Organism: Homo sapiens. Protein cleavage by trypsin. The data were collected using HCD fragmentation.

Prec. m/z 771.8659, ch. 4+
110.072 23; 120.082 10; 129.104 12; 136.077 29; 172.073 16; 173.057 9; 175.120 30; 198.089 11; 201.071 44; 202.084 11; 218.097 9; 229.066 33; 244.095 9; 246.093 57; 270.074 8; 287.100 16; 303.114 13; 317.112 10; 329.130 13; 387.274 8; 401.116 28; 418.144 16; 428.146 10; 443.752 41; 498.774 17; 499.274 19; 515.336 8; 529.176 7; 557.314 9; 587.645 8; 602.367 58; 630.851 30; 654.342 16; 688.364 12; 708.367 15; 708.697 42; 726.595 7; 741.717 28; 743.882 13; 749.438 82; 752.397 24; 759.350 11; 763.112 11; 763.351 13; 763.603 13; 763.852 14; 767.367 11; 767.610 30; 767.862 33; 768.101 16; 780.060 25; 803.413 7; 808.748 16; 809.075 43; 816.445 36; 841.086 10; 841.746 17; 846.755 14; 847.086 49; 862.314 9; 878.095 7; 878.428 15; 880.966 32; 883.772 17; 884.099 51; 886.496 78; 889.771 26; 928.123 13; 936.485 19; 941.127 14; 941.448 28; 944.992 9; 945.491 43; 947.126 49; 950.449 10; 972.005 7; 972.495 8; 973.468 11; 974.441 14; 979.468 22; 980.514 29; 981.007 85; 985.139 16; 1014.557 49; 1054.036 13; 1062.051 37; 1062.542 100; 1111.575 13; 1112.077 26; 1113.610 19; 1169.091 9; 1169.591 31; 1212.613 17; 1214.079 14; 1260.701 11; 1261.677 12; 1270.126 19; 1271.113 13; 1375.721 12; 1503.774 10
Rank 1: MNGDQNSDVYAQ[Deamidated]EKQDFVQHFSQIVR
Confidence: moderate
Next best: MNGDQN[Deamidated]SDVYAQEKQDFVQHFSQIVR, very low
Localization is not certain.
Observed mass: 3083.434 Da
Fragment assignments for the leading candidate:
| m/z | ion |
|---|---|
| 175.120 | y1 |
| 387.274 | y3 |
| 515.336 | y4 |
| 602.367 | y5 |
| 749.438 | y6 |
| 886.496 | y7 |
| 443.752 | y7++ |
| 1014.557 | y8 |
| 557.314 | y9++ |
| 1260.701 | y10 |
| 630.851 | y10++ |
| 1375.721 | y11 |
| 688.364 | y11++ |
| 1503.774 | y12 |
| 752.397 | y12++ |
| 816.445 | y13++ |
| 880.966 | y14++ |
| 587.645 | y14+++ |
| 945.491 | y15++ |
| 981.007 | y16++ |
| 654.342 | y16+++ |
| 1062.542 | y17++ |
| 708.697 | y17+++ |
| 1112.077 | y18++ |
| 741.717 | y18+++ |
| 1169.591 | y19++ |
| 780.060 | y19+++ |
| 809.075 | y20+++ |
| 1270.126 | y21++ |
| 847.086 | y21+++ |
| 889.771 | y22+++ |
| 928.123 | y23+++ |
| 947.126 | y24+++ |
| 985.139 | y25+++ |
| 246.093 | b2 |
| 303.114 | b3 |
| 418.144 | b4 |
| 862.314 | b8 |
| 498.774 | y8-H2O++ |
| 499.274 | y8-NH3++ |
| 743.882 | y12-NH3++ |
| 936.485 | y15-H2O++ |
| 972.005 | y16-H2O++ |
| 972.495 | y16-NH3++ |
| 1054.036 | y17-NH3++ |
| 229.066 | b2-NH3 |
| 401.116 | b4-NH3 |
| 529.176 | b5-NH3 |
| 218.097 | a2 |
| 767.367 | precursor-H2O++++ |
| 767.610 | precursor-NH3++++ |
| 172.073 | int. NG |
| 173.057 | int. GD |
| 202.084 | int. NS |
| 244.095 | int. DQ |
| 287.100 | int. NGD |
| 317.112 | int. NSD |
| 110.072 | imm(H) |
| 120.082 | imm(F) |
| 136.077 | imm(Y) |
| 767.862 | precursor-NH3++++ iso1 |